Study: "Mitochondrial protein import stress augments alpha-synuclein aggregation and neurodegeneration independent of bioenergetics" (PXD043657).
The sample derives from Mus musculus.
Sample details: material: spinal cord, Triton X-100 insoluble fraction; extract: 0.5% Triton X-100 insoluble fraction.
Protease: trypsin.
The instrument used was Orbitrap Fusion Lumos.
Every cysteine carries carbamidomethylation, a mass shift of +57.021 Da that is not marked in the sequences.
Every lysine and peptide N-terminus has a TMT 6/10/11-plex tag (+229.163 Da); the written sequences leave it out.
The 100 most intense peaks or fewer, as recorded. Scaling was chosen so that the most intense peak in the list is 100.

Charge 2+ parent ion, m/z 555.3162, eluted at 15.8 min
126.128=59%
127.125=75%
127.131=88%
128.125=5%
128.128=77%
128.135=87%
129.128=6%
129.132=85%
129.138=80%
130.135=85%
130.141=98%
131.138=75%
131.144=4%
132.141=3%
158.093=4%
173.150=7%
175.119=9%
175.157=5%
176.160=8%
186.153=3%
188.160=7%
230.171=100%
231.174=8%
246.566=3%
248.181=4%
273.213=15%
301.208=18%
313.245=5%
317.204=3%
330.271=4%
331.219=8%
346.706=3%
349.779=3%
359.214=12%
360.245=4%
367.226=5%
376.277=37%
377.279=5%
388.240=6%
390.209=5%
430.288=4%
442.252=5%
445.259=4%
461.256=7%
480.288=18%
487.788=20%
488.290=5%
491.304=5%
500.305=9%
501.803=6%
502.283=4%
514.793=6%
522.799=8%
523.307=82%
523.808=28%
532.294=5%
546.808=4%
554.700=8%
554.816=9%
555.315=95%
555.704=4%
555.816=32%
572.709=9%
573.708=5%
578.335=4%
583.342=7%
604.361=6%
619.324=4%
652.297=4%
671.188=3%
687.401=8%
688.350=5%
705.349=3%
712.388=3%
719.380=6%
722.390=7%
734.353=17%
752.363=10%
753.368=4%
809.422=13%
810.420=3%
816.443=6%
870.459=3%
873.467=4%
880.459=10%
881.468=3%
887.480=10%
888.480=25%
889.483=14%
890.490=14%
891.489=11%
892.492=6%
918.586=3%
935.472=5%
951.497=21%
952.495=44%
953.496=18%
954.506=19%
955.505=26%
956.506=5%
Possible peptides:
#1 ASGSSDK | confident
Molecular formula: C40[13C]8H82N10[15N]2O17 | Monoisotopic mass: 1108.6130 Da | Precursor error: +4.4 ppm | Intensity explained: 65% | Bonds covered: 6 of 6 | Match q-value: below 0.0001 | From protein: WD repeat-containing protein 7 (Wdr7, Q920I9) | Residues: 723-729 | Neutral mass: 1108.618 Da | Stretches of unproven order: none
Fragment annotation:
- 376.277: y_1+
- 491.304: y_2+
- 578.335: y_3+
- 722.390: y_5+
- 809.422: y_6+
- 301.208: b_1+
- 388.240: b_2+
- 445.259: b_3+
- 532.294: b_4+
- 619.324: b_5+
- 734.353: b_6+
- 273.213: a_1+
- 360.245: a_2+
- 555.315: p++
- 230.171: intact tag
- 126.128: tag reporter
- 127.125: tag reporter
- 127.131: tag reporter
- 128.125: tag reporter
- 128.128: tag reporter
- 128.135: tag reporter
- 129.128: tag reporter
- 129.132: tag reporter
- 129.138: tag reporter
- 130.135: tag reporter
- 130.141: tag reporter
- 131.138: tag reporter
- 131.144: tag reporter
- 132.141: tag reporter isotope
- 231.174: intact tag isotope
- 377.279: y_1+ isotope
- 555.816: p++ isotope
- 810.420: y_6+ isotope